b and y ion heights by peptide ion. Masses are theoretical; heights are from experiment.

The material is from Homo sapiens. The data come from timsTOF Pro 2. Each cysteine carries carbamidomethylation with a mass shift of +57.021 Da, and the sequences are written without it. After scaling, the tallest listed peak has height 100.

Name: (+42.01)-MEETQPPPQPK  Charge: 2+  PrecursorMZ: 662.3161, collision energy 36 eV
(244.166) 61 y2
(303.101) 43 b2
(432.144) 100 b3
(469.277) 56 y4
(533.191) 32 b4
(566.330) 78 y5
(661.250) 46 b5
(663.382) 87 y6
(791.441) 66 y7
(892.489) 62 y8
(1021.531) 55 y9

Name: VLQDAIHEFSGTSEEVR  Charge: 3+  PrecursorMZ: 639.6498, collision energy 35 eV
(532.273) 69 y4
(619.305) 40 y5
(639.291) 81 y11++
(777.374) 67 y7
(788.866) 65 y14++
(852.895) 76 y15++
(864.406) 37 y8
(906.468) 100 b8
(909.437) 61 y16++
(1011.474) 31 y9
(1140.517) 58 y10
(1197.590) 56 b11
(1277.576) 45 y11

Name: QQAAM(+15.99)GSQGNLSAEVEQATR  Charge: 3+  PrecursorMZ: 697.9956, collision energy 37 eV
(546.234) 82 b5
(603.256) 64 b6
(604.305) 81 y5
(690.288) 84 b7
(703.373) 10 y6
(832.416) 100 y7
(903.453) 58 y8
(990.485) 25 y9

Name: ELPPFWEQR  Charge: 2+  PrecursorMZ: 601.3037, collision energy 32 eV
(243.134) 89 b2
(618.299) 42 y4
(765.368) 68 y5
(862.421) 52 y6
(899.430) 100 b7
(959.473) 45 y7

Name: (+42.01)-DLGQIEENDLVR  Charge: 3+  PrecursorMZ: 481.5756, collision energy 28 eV
(456.209) 33 b4
(569.293) 100 b5
(616.341) 51 y5
(698.336) 41 b6
(745.384) 44 y6
(827.378) 26 b7
(874.427) 33 y7
(941.421) 30 b8

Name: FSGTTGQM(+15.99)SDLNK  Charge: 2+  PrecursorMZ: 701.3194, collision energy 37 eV
(374.240) 43 y3
(489.267) 56 y4
(576.299) 76 y5
(679.305) 87 b7
(723.334) 39 y6
(826.340) 65 b8
(851.393) 31 y7
(908.414) 43 y8
(1009.462) 100 y9
(1028.399) 35 b10
(1167.531) 14 y11
(1254.563) 39 y12

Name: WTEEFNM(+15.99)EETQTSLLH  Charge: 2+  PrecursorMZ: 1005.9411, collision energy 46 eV
(269.161) 78 y2
(382.245) 72 y3
(469.277) 45 y4
(546.219) 100 b4
(570.325) 64 y5
(693.288) 92 b5
(698.383) 61 y6
(799.431) 42 y7
(807.331) 65 b6
(928.473) 9 y8
(954.366) 71 b7
(1057.516) 50 y9
(1083.409) 48 b8
(1204.551) 26 y10
(1212.451) 30 b9
(1318.594) 69 y11
(1441.558) 43 b11
(1465.663) 21 y12